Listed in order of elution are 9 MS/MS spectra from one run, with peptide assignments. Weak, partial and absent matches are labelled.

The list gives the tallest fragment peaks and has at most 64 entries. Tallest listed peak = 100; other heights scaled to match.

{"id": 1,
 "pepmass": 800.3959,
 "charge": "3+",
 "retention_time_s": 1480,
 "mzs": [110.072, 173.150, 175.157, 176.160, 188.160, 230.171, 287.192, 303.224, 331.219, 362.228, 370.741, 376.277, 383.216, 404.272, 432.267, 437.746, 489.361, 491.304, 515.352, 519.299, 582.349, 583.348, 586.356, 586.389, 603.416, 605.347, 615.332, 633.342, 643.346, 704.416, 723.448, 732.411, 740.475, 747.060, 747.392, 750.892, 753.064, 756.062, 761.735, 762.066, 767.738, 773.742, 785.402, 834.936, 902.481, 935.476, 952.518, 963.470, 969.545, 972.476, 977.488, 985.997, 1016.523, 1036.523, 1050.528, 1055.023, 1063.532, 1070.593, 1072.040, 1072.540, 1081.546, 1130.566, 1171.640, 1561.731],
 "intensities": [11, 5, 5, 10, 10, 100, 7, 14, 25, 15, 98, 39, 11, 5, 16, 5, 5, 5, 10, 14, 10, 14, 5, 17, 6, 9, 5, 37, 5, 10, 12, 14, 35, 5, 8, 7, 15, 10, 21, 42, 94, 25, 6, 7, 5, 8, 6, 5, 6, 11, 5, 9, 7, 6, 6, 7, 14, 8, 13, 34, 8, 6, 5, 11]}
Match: (tmt)-TTSNVS(ph)TNNTTNDHARK(tmt) [95%]
Modifications: a TMT 6/10/11-plex tag on the N-terminus, phosphorylation on S6 and a TMT 6/10/11-plex tag on K17; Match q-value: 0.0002; Taxon: Plasmodium falciparum; Neutral mass: 2398.166 Da; Order not shown by the fragments: T7-N8, N12-D13, A15-R16
Peak identities: 230.171 (tag ion), 370.741 (y4^2), 767.738 (precursor-98^3), 376.277 (y1), 633.342 (b4), 740.475 (y4), 331.219 (b1), 586.389 (y3-17), 432.267 (b2), 362.228 (y4-17^2), 519.299 (b3), 303.224 (a1), 732.411 (b5), 723.448 (y4-17), 110.072 (immonium H), 1561.731 (b13-98), 515.352 (y2-17), 704.416 (a5), 605.347 (a4), 985.997 (y16-98^2), 1070.593 (y7), 935.476 (y15-98^2), 834.936 (y13-98^2), 1016.523 (b8-98), 750.892 (y11^2), 785.402 (y12-98^2), 603.416 (y3), 969.545 (y6), 1130.566 (b9-98), 952.518 (y6-17), 643.346 (y9^2), 491.304 (a3), 963.470 (b16-98^2), 902.481 (b7-98), 404.272 (a2), 615.332 (b4-18), 1171.640 (y8)

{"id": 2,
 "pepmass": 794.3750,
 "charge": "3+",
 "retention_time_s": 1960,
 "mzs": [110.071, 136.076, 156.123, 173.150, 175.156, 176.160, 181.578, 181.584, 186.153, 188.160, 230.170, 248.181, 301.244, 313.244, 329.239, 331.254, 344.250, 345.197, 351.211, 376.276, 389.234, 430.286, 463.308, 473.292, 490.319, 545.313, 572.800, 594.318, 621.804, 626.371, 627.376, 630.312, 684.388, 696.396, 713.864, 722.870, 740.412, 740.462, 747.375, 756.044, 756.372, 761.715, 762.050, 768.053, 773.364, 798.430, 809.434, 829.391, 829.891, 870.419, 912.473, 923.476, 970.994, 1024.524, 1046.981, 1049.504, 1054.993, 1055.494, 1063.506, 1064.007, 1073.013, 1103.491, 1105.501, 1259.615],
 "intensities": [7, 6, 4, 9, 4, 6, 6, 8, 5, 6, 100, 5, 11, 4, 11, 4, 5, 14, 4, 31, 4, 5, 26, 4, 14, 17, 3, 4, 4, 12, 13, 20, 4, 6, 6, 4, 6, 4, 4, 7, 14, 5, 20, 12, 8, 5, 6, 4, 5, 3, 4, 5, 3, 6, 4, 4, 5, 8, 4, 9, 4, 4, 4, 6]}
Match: (tmt)-VTDRNNTNDTNS(ph)NYSK(tmt) [98%]
Modifications: a TMT 6/10/11-plex tag on the N-terminus, phosphorylation on S12 and a TMT 6/10/11-plex tag on K16; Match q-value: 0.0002; Taxon: Plasmodium falciparum; Neutral mass: 2380.103 Da; Order not shown by the fragments: N5-N8, T10-S12
Peak identities: 230.170 (tag ion), 376.276 (y1), 463.308 (y2), 630.312 (b9^2), 545.313 (b3), 626.371 (y3), 329.239 (b1), 301.244 (a1), 740.412 (y4), 809.434 (y5-98), 1259.615 (b9), 1024.524 (y7-98), 136.076 (immonium Y), 923.476 (y6-98), 761.715 (precursor-98^3), 829.891 (b13-98^2 iso1), 430.286 (b2), 798.430 (b5-17), 684.388 (b4-17), 829.391 (b13-98^2), 351.211 (b4^2), 912.473 (b6-17), 621.804 (b9-17^2), 572.800 (b8^2)

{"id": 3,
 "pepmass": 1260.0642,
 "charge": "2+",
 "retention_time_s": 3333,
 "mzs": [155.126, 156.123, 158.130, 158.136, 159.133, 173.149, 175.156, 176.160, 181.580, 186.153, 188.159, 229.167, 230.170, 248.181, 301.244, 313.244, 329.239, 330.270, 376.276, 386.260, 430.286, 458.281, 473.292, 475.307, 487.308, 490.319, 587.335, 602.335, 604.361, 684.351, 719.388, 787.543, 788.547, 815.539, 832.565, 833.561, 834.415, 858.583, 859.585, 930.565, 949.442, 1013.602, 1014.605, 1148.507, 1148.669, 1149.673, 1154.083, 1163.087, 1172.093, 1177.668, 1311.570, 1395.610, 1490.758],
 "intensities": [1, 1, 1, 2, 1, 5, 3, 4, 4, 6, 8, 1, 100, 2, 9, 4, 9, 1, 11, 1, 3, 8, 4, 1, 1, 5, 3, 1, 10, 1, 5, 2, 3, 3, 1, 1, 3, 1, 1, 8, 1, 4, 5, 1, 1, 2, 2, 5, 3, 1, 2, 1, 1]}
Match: (tmt)-VEK(tmt)DT(ph)YS(ph)EDDDNNK(tmt) [40%]; alternatively (tmt)-VEK(tmt)DT(ph)Y(ph)SEDDDNNK(tmt) [35%]; alternatively (tmt)-VEK(tmt)DTY(ph)S(ph)EDDDNNK(tmt) [25%]
The doubt is over which residue is modified.
Taxon: Plasmodium falciparum; Neutral mass: 2518.114 Da
Peak identities (first sequence): 230.170 (tag ion), 376.276 (y1), 604.361 (y3), 301.244 (a1), 329.239 (b1), 930.565 (b4), 458.281 (b2), 719.388 (y4), 490.319 (y2), 1013.602 (b5-98), 473.292 (y2-17), 430.286 (a2), 834.415 (y5), 815.539 (b3), 587.335 (y3-17), 787.543 (a3), 602.335 (int(EK(tmt)D)), 949.442 (y6)

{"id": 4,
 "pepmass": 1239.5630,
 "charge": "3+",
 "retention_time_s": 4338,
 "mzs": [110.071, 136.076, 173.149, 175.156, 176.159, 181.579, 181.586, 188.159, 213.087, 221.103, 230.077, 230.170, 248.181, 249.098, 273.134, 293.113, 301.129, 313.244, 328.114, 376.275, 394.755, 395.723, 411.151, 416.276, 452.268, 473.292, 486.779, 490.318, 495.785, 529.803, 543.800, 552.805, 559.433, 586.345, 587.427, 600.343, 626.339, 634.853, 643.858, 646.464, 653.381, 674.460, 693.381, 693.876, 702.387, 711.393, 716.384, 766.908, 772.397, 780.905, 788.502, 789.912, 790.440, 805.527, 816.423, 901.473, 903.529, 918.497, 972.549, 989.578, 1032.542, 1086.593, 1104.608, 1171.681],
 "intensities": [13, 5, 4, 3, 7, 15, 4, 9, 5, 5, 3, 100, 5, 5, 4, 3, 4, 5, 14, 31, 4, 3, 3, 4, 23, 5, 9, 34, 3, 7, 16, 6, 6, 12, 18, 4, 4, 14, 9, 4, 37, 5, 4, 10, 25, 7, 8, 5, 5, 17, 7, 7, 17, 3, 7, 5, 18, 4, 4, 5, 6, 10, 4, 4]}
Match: (tmt)-K(tmt)SNDS(ph)NISYEALPDDTS(ph)NDNQHYNK(tmt) [40%]; alternatively (tmt)-K(tmt)SNDS(ph)NISYEALPDDT(ph)SNDNQHYNK(tmt) [30%]; alternatively (tmt)-K(tmt)SNDSNIS(ph)YEALPDDTS(ph)NDNQHYNK(tmt) [15%]; alternatively (tmt)-K(tmt)SNDSNIS(ph)YEALPDDT(ph)SNDNQHYNK(tmt) [10%]
The doubt is over which residue is modified.
Taxon: Plasmodium falciparum; Neutral mass: 3715.667 Da
Peak identities (first sequence): 230.170 (tag ion), 653.381 (y3), 490.318 (y2), 376.275 (y1), 452.268 (b4^2), 587.427 (b1), 903.529 (b4), 790.440 (y4), 543.800 (b6-98^2), 328.114 (int(PDD)), 110.071 (immonium H), 1086.593 (b6-98), 486.779 (b5-98^2), 643.858 (b8-98^2), 789.912 (b10-98^2), 788.502 (b3), 1032.542 (y6), 559.433 (a1), 213.087 (int(PD)), 901.473 (y5-17), 473.292 (y2-17), 136.076 (immonium Y), 674.460 (b2), 972.549 (b5-98), 600.343 (b7-98^2), 273.134 (int(HY-28)), 918.497 (y5), 301.129 (int(HY)), 394.755 (b3^2), 646.464 (a2), 395.723 (y4^2), 230.077 (int(ND)), 293.113 (int(YE))

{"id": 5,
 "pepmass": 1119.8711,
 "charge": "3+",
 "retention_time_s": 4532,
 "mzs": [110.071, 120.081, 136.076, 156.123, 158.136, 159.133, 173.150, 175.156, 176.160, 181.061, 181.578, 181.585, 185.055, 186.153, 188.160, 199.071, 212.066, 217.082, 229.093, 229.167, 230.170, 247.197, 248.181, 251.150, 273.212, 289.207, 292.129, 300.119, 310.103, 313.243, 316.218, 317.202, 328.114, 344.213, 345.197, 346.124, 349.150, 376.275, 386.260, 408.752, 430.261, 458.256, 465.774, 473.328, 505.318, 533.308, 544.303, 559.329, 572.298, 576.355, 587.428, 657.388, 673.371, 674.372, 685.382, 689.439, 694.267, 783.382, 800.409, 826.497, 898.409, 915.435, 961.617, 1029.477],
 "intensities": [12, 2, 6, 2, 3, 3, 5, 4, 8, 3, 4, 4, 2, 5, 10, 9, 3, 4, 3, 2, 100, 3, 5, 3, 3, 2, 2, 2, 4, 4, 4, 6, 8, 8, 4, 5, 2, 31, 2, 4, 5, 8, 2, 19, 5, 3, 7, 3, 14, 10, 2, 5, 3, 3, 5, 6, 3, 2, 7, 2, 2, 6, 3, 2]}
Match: (ac)-SSEYQGLLNS(ph)K(tmt)DREDESNGAHLAEK(tmt) [50%]; alternatively (ac)-SSEYQGLLNSK(tmt)DREDES(ph)NGAHLAEK(tmt) [35%]
The doubt is over which residue is modified.
Taxon: Plasmodium falciparum; Neutral mass: 3356.591 Da
Peak identities (first sequence): 230.170 (tag ion), 376.275 (y1), 110.071 (immonium H), 576.355 (y3), 199.071 (b2-18), 328.114 (b3-18), 915.435 (b13^2), 136.076 (immonium Y), 689.439 (y4), 346.124 (b3), 505.318 (y2), 217.082 (b2), 559.329 (y3-17), 694.267 (b6), 826.497 (y5), 349.150 (int(YQG))
Probably co-isolated: (tmt)-NNNIDDNEEDGTTDEDDLFNNK(tmt)K(tmt)/3 at m/z 1119.54, with 458.256 (b2), 572.298 (b3), 685.382 (b4), 800.409 (b5), 961.617 (y4), 1029.477 (b7)

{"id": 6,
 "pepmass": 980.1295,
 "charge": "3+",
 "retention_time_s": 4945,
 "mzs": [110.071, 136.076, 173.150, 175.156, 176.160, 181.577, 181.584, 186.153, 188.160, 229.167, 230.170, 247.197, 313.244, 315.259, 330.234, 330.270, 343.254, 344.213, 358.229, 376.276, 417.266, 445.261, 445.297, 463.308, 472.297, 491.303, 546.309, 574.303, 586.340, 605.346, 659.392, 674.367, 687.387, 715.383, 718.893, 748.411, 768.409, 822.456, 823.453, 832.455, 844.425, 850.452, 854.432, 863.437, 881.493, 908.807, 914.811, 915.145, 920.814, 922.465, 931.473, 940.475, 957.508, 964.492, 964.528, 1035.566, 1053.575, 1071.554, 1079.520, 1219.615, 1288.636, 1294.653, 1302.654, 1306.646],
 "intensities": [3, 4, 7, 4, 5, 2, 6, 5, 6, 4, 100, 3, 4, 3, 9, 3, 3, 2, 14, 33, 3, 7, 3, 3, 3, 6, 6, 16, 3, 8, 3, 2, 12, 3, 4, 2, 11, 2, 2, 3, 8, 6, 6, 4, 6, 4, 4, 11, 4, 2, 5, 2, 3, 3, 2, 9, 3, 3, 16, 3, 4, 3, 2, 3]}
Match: (tmt)-QSELYNDK(tmt)SS(ph)DAT(ph)IYNDK(tmt) [60%]; alternatively (tmt)-QSELYNDK(tmt)S(ph)SDAT(ph)IYNDK(tmt) [35%]
The doubt is over which residue is modified.
Taxon: Plasmodium falciparum; Neutral mass: 2937.367 Da
Peak identities (first sequence): 230.170 (tag ion), 376.276 (y1), 1079.520 (b7), 574.303 (b3), 358.229 (b1), 687.387 (b4), 768.409 (y4), 1035.566 (y7-98), 330.234 (a1), 605.346 (y3), 445.261 (b2), 854.432 (b11-98^2), 881.493 (y5), 546.309 (a3), 491.303 (y2), 850.452 (b5), 718.893 (b8^2), 136.076 (immonium Y), 445.297 (int(K(tmt)S)), 964.492 (b6), 417.266 (a2), 659.392 (a4), 674.367 (int(NDK(tmt)S)), 964.528 (y6-98), 823.453 (a5 iso1), 822.456 (a5)

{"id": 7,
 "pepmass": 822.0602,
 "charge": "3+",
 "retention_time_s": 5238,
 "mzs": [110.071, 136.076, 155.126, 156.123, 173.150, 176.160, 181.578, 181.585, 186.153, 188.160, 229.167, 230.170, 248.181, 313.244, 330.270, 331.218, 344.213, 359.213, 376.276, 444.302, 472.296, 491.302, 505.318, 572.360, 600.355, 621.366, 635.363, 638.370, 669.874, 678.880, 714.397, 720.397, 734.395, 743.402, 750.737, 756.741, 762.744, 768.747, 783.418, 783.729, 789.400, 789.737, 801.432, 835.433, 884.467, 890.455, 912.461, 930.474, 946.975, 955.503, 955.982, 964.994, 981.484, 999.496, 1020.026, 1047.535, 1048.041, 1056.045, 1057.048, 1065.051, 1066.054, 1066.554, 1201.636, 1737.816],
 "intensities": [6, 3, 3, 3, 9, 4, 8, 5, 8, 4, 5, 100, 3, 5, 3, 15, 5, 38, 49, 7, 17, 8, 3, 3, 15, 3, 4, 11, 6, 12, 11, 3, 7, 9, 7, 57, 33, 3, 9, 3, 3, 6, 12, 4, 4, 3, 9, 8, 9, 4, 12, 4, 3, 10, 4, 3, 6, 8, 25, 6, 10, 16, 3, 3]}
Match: (tmt)-EIQNS(ph)EK(tmt)S(ph)EYFDK(tmt) [99%]
Modifications: a TMT 6/10/11-plex tag on the N-terminus, phosphorylation on S5, a TMT 6/10/11-plex tag on K7, phosphorylation on S8 and a TMT 6/10/11-plex tag on K13; Taxon: Plasmodium falciparum; Neutral mass: 2463.159 Da; Order not shown by the fragments: S5-S8
Peak identities: 230.170 (tag ion), 376.276 (y1), 359.213 (b1), 472.296 (b2), 331.218 (a1), 600.355 (b3), 678.880 (y7-98^2), 801.432 (y4), 714.397 (b4), 638.370 (y3), 999.496 (y6-98), 912.461 (b6-98), 743.402 (y8-98^2), 783.418 (b5-98), 491.302 (y2), 930.474 (y5), 444.302 (a2), 789.737 (precursor-98^3 iso1), 635.363 (b7-98^2), 789.400 (precursor-98^3), 572.360 (a3), 136.076 (immonium Y)

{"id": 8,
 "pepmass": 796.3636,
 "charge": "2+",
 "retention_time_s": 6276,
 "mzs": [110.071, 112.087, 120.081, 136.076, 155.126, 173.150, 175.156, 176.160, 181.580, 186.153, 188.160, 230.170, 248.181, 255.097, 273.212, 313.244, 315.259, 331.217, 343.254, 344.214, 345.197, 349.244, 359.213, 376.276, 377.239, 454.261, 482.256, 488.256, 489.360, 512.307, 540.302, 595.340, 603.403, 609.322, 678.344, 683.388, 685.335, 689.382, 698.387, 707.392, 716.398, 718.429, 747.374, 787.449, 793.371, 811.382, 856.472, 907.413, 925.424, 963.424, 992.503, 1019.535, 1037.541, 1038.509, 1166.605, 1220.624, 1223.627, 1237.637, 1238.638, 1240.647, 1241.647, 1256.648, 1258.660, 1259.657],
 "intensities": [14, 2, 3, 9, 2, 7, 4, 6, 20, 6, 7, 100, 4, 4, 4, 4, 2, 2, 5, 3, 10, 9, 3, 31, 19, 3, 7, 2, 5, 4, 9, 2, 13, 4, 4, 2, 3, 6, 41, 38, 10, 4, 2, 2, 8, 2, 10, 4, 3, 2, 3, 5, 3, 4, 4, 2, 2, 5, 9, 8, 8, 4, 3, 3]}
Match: (tmt)-FYS(ph)S(ph)DNIK(tmt) [99%]
Modifications: a TMT 6/10/11-plex tag on the N-terminus, phosphorylation on S3, phosphorylation on S4 and a TMT 6/10/11-plex tag on K8; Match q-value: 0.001; Taxon: Plasmodium falciparum; Neutral mass: 1590.713 Da; Order not shown by the fragments: none
Peak identities: 230.170 (tag ion), 376.276 (y1), 377.239 (b1), 603.403 (y3), 136.076 (immonium Y), 349.244 (a1), 540.302 (b2), 489.360 (y2), 609.322 (b3-98), 512.307 (a2), 718.429 (y4), 120.081 (immonium F), 787.449 (y5-98), 747.374 (precursor-98^2)

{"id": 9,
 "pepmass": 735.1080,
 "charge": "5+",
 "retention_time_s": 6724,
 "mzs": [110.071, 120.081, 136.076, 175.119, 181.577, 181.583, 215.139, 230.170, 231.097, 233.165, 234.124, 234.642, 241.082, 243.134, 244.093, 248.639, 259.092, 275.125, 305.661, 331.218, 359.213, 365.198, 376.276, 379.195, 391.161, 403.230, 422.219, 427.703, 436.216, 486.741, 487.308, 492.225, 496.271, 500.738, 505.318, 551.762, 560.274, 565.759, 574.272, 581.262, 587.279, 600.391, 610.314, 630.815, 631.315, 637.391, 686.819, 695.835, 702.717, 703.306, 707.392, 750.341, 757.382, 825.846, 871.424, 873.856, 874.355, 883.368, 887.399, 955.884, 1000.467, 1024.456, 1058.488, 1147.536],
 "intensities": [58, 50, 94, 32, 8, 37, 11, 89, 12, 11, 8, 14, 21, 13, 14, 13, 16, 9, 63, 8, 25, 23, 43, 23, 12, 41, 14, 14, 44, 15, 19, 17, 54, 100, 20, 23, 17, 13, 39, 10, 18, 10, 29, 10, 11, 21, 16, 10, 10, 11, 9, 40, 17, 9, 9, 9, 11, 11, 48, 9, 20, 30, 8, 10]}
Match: (tmt)-EHNFNEFLEEEYNNMNEHHHYS(ph)DVER [99%]
Modifications: a TMT 6/10/11-plex tag on the N-terminus and phosphorylation on S22; Taxon: Plasmodium falciparum; Neutral mass: 3670.504 Da; Order not shown by the fragments: E9-D23, V24-E25
Peak identities: 500.738 (b6^2), 136.076 (immonium Y), 230.170 (tag ion), 305.661 (b3^2), 110.071 (immonium H), 496.271 (b2), 120.081 (immonium F), 887.399 (y7-98), 436.216 (b5^2), 403.230 (y3), 750.341 (y6-98), 574.272 (b7^2), 175.119 (y1), 1024.456 (y8-98), 610.314 (b3), 359.213 (b1), 379.195 (b4^2), 241.082 (int(EE-18)), 1000.467 (b6), 587.279 (y5-98), 757.382 (b4), 492.225 (b6-17^2), 259.092 (int(EE)), 686.819 (b9-17^2), 244.093 (int(NE)), 427.703 (b5-17^2), 248.639 (b2^2), 243.134 (int(LE)), 565.759 (b7-17^2), 231.097 (int(EE-28)), 391.161 (int(FNE)), 215.139 (int(LE-28)), 631.315 (b8^2 iso1), 581.262 (y9-98^2), 1147.536 (b7), 630.815 (b8^2), 871.424 (b5), 275.125 (int(HH)), 331.218 (a1)

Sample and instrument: The analysed material came from Plasmodium falciparum 3D7. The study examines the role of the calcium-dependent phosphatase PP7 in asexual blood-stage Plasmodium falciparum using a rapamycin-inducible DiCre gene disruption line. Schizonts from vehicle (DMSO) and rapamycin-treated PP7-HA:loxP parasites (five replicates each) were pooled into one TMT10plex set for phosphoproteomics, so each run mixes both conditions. Conditions of this sample: strain: 3D7 DiCre PP7-HA:loxP; material: schizonts (saponin-lysed parasite pellet); medium: RPMI 1640 with Albumax II in human erythrocytes; extract: SMOAC phosphopeptide enrichment, basic reversed-phase fractionation; tmt channels: vehicle (DMSO) vs rapamycin-induced PP7 disruption, 5 each; fraction: fraction 4. Digestion: trypsin. The fragmentation method was HCD, and the measurements were made on Orbitrap Eclipse.